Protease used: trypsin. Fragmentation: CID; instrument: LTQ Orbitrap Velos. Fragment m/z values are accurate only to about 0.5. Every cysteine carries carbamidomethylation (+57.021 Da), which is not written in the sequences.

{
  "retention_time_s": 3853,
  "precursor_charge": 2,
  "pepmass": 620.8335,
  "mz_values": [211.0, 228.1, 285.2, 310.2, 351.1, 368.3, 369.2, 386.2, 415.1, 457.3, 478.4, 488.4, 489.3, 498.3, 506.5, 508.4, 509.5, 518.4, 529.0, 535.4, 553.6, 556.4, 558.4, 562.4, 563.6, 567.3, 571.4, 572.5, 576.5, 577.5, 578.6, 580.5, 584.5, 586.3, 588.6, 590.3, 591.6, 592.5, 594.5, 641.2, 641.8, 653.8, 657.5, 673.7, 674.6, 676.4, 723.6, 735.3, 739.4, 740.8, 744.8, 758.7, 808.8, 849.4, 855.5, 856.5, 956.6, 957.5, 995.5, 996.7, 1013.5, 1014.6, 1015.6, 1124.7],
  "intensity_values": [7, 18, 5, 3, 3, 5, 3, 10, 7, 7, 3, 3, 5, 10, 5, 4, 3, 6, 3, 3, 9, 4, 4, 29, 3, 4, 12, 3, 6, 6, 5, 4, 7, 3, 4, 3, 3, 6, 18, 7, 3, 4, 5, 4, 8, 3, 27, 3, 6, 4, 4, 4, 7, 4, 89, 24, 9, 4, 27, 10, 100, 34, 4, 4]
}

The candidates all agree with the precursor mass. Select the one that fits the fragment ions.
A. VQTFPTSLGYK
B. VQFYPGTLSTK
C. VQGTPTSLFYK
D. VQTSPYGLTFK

Answer: C, VQGTPTSLFYK.

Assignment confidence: 99%
What each peak is: b2-NH3 = 211.0, b2 = 228.1, b3 = 285.2, y2 = 310.2, b4-H2O = 368.3, b4 = 386.2, y3 = 457.3, y9-H2O 2+ = 498.3, y10-H2O 2+ = 562.4, b6-NH3 = 567.3, y10 2+ = 571.4, b6 = 584.5, y5 = 657.5, y7 = 855.5, y7 iso1 = 856.5, y8 = 956.6, y8 iso1 = 957.5, y9-H2O = 995.5, y9-H2O iso1 = 996.7, y9 = 1013.5, y9 iso1 = 1014.6